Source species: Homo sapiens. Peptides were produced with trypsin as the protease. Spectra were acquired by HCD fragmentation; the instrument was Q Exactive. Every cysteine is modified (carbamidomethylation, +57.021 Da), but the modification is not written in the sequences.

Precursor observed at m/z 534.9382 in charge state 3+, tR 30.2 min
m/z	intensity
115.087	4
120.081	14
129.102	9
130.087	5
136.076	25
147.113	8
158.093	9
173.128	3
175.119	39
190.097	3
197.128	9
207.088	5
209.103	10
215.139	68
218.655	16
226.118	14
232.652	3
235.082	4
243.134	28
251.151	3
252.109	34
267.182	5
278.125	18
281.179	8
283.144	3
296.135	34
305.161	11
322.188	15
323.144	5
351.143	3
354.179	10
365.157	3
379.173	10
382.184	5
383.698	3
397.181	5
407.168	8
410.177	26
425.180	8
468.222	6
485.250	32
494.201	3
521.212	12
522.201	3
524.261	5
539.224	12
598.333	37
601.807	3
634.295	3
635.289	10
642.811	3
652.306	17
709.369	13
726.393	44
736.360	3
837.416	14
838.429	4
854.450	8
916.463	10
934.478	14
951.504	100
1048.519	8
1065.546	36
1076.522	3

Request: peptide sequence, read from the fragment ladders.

The 3+ precursor ion, m/z 534.9382, has neutral mass 1601.793 Da.

y ladder as read from the C-terminus, with water plus a proton (19.018) as the base:
y1 175.119: +156.101 = R
y2 322.188: +147.069 = F
y3 485.250: +163.062 = Y
y4 598.333: +113.083 = L/I
y5 726.393: +128.060 = Q
y6 854.450: +128.057 = Q
y7 951.504: +97.054 = P
y8 1065.546: +114.042 = N
Beyond the last y ion, up to the whole peptide (MH+): 537.25 = residues left unassigned

The b ladder begins at 1.007 (a proton) and is read from the N-terminus:
b2 243.134: +242.127 = a gap, perhaps E + L/I, or K + N
b(n) 652.306: +409.172 = residues left unassigned

Across the two ladders, b 243.134 to the complement of y 1065.546: 295.13 = residues left unassigned

So far the sequence reads [242.127 Da][295.13 Da]NPQQLYFR, with masses in place of the unread parts. Each L may be isoleucine.

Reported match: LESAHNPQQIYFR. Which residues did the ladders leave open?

LE accounts for the 242.127 gap (calc. 242.127).
SAH accounts for the 295.13 gap (calc. 295.128).
Peptide mass: 1601.795 Da (calculated).

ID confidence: confident
Fragment matches: 175.12 (y1+), 322.19 (y2+), 485.25 (y3+), 598.33 (y4+), 726.39 (y5+), 854.45 (y6+), 951.50 (y7+), 1065.55 (y8+), 601.81 (y9++), 243.13 (b2+), 652.31 (b6+), 158.09 (y1-NH3+), 305.16 (y2-NH3+), 468.22 (y3-NH3+), 709.37 (y5-NH3+), 934.48 (y7-NH3+), 1048.52 (y8-NH3+), 736.36 (y12-H2O++), 634.30 (b6-H2O+), 215.14 (a2+), 209.10 (AH internal), 226.12 (PQ internal), 252.11 (HN internal), 278.13 (SAH-H2O internal), 296.14 (SAH internal), 323.14 (AHN internal), 354.18 (PQQ internal), 410.18 (SAHN internal), 425.18 (ESAH internal), 120.08 (imm(F)), 136.08 (imm(Y))